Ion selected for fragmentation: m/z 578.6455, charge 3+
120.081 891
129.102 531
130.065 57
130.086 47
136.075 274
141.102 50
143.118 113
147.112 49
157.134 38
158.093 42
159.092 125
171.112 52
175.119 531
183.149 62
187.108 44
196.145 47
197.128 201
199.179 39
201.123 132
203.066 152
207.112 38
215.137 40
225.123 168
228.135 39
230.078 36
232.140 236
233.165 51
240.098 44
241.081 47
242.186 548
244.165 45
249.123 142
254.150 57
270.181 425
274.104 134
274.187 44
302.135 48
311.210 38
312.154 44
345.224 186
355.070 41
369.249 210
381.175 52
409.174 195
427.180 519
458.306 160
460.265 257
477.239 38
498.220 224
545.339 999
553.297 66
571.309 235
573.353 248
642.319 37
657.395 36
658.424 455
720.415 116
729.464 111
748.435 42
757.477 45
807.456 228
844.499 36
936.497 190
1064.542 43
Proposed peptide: [+57.0215]-VIVSDVQESFIWVR
Posterior probability: 70%
Runners-up: none of these, probability 30%
Measured neutral mass: 1732.915 Da
Peak assignments: 120.081 = imm F, 129.102 = a1, 158.093 = y1-NH3, 159.092 = imm W, 175.119 = y1, 187.108 = VS internal, 203.066 = SD internal, 228.135 = VQ internal, 242.186 = a2, 270.181 = b2, 274.187 = y2, 302.135 = VSD internal, 369.249 = b3, 460.265 = y3, 553.297 = b5-H2O, 571.309 = b5, 573.353 = y4, 720.415 = y5, 807.456 = y6, 936.497 = y7, 1064.542 = y8

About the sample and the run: Sample organism: Homo sapiens. Sample details: strain: UM-UC-3; material: cultured cells; genotype: empty vector control; health: urothelial carcinoma; medium: DMEM GlutaMAX with 10% fetal calf serum. Digestion protease: trypsin. The mass spectrometer used was Q Exactive, with HCD as the fragmentation method.